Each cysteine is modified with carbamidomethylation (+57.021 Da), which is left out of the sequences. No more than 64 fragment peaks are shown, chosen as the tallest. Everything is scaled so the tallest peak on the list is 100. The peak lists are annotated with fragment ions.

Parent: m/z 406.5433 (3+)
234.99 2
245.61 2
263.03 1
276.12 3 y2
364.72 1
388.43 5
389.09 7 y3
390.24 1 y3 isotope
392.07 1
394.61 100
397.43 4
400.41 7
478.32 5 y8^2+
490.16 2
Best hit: DFKYSSTLTR, probability 90%
Modifications: none
Theoretical neutral mass: 1216.6088 Da
Mass error: -0.6 ppm
Matched intensity: 12%
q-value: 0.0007
Neutral mass: 1216.608 Da
Order not fixed by the main ion series: D1-F2, K3-T7, T9-R10

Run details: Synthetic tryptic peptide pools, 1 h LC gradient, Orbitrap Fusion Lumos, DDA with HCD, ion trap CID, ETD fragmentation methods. Sample details: run type: standard; material: synthetic tryptic peptide pool. Precursor fragmentation: CID. Low-resolution MS/MS; allow 0.5 m/z on fragment masses. Origin: chemical peptide synthesis.